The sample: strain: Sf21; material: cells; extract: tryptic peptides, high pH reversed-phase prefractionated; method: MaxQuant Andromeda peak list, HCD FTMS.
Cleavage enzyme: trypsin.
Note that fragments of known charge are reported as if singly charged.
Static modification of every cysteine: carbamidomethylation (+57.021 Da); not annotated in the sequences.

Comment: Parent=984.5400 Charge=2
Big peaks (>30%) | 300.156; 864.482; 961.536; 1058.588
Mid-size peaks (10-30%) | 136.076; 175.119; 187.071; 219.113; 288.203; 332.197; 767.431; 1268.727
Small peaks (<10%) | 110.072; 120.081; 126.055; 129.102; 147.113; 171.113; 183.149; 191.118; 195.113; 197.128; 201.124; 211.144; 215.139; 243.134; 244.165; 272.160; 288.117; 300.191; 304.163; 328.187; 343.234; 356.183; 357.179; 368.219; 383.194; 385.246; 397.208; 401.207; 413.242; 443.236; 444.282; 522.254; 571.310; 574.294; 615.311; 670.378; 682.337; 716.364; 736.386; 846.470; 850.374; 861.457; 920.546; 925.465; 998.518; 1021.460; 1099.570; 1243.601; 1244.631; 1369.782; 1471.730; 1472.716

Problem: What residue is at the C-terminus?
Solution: Lysine (K)

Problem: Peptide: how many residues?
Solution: 19 residues in total.

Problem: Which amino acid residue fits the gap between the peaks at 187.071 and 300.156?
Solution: The difference is 113.085, which corresponds to leucine or isoleucine (L/I), residue mass 113.084.

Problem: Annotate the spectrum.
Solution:
mz,ion
129.10,y1-H2O
147.11,y1
171.11,internal-LG
183.15,internal-PL-CO
187.07,b2
195.11,internal-PP
197.13,internal-PV
211.14,internal-PL
215.14,internal-EL-CO
243.13,internal-EL
272.16,a3
288.12,internal-GET
300.16,b3
343.23,y3
385.25,a4
413.24,b4
444.28,y4
522.25,internal-PPPET
615.31,internal-PPPPPE
670.38,y6
682.34,b7-H2O
767.43,y7
846.47,y8-H2O
864.48,y8
961.54,y9
1058.59,y10
1268.73,y12
1369.78,y13

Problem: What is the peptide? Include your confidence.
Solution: GELLGETPLPPPPPETPVK, 99%

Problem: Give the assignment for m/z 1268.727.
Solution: m/z 1268.727 represents y12, namely the last 12 residues (PLPPPPPETPVK), charge 1+.